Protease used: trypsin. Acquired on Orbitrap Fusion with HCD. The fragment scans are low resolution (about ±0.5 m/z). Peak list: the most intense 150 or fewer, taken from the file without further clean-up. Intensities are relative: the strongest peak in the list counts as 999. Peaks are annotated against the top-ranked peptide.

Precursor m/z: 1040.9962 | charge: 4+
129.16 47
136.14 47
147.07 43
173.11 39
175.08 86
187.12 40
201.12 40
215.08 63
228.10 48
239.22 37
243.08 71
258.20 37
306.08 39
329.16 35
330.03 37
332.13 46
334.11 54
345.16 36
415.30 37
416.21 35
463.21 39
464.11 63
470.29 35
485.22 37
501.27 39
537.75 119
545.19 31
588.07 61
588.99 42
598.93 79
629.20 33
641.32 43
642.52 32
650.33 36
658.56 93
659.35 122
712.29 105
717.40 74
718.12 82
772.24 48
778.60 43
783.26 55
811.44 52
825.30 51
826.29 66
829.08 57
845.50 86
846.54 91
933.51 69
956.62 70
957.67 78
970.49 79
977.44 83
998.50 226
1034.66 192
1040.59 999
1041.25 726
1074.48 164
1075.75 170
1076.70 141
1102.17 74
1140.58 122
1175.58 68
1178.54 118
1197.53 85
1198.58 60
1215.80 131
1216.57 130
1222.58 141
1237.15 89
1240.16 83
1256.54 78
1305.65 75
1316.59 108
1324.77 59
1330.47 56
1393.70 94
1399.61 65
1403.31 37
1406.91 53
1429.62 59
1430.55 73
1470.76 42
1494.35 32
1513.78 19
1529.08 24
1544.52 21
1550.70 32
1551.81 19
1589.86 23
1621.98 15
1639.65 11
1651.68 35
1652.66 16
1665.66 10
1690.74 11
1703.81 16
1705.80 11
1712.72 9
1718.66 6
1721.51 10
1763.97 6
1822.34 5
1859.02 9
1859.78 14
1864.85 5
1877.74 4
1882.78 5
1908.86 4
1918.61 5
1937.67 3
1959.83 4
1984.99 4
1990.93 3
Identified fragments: 175.08 [y1 +R], 306.08 [y2 +M], 641.32 [y5 +FTS], 712.29 [y6 +A], 783.26 [y7 +A], 977.44 [y9 +GH], 1074.48 [y10 +P], 537.75 [y10++], 1175.58 [y11 +T], 1550.70 [y14 +FLD], 1651.68 [y15 +T], 1034.66 [y19++], 1256.54 [y23++], 1406.91 [y25++ +YH], 1470.76 [y27++ +GA], 1140.58 [y31+++], 1178.54 [y32+++ +I], 1197.53 [y33+++ +G], 1240.16 [y35+++ +AG], 258.20 [b3 +VAS], 629.20 [b8], 1544.52 [b30++], 1316.59 [y24-NH3++ or y24-H2O++], 136.14 [imm(Y)], 1551.81 [y14 M+1], 1652.66 [y15 M+1]
First choice: VASGEAGGITQHIGAYHVETDN[+0.9840]GMITFLDTPGHAAFTSMR 0.60; else VASGEAGGITQHIGAYHVETDNGMITFLDTPGHAAFTSMR selected as M+1 0.30
The 1 Da shift has two readings: isotope or deamidation.